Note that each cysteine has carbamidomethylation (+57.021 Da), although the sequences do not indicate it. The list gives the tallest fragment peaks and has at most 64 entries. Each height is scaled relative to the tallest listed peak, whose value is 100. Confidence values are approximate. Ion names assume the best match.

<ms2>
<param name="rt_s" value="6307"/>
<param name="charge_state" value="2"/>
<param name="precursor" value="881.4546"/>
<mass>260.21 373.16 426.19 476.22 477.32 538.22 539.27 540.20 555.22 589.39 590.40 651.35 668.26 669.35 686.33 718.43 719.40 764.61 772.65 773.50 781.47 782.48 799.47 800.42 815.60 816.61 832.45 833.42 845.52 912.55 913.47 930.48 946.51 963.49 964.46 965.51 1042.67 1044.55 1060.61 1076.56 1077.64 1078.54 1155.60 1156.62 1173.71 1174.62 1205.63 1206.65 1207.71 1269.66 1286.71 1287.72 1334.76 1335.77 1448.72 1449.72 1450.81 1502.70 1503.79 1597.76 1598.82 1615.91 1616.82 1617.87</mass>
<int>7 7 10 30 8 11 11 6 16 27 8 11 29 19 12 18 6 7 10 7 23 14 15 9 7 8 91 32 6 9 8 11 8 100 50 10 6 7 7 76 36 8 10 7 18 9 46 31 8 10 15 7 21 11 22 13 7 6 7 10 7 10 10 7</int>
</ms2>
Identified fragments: 260.21 (y2 +IK), 476.22 (y4 +SE), 589.39 (y5 +L), 718.43 (y6 +E), 832.45 (y7 +N), 963.49 (y8 +M), 1076.56 (y9 +L), 1205.63 (y10 +E), 1334.76 (y11 +E), 1448.72 (y12 +N), 686.33 (b6), 799.47 (b7 +L), 930.48 (b8 +M), 1044.55 (b9 +N), 1173.71 (b10 +E), 1286.71 (b11 +L), 1502.70 (b13 +SE), 1615.91 (b14 +I), 946.51 (y8-17), 772.65 (y13-18(2+)), 539.27 (b5-18), 668.26 (b6-18), 912.55 (b8-18), 1155.60 (b10-18), 1269.66 (b11-17), 1597.76 (b14-18), 781.47 (b7-18 or y13(2+)), 477.32 (y4 M+1), 590.40 (y5 M+1), 719.40 (y6 M+1), 800.42 (b7 M+1), 833.42 (y7 M+1), 964.46 (y8 M+1), 1077.64 (y9 M+1), 1174.62 (b10 M+1), 1206.65 (y10 M+1), 1287.72 (b11 M+1), 1335.77 (y11 M+1), 1449.72 (y12 M+1), 1503.79 (b13 M+1), 1616.82 (b14 M+1)
Suggested sequence: LSINEELMNELSEIK
Probability correct: 99%
Molecular formula: C75H128N18O28S
Theoretical neutral mass: 1760.8866 Da
Precursor mass error: +4.6 ppm
Protein: Signal recognition particle protein (ffh, Q601Z1)
Position in protein: 193-207
Protein's organism: Mesomycoplasma hyopneumoniae
Precursor neutral mass: 1760.895 Da

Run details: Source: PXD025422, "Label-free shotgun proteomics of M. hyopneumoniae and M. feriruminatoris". Species listed for the study: Mesomycoplasma hyopneumoniae 232 and Mycoplasma feriruminatoris. Recorded for this sample: strain: 232; material: cells; medium: Hayflick medium without glucose with 0.5% sodium pyruvate; time: 48 h growth. Protease: trypsin. Acquisition: CID on LTQ Orbitrap Velos. MS2 resolution: low (0.5 m/z tolerance).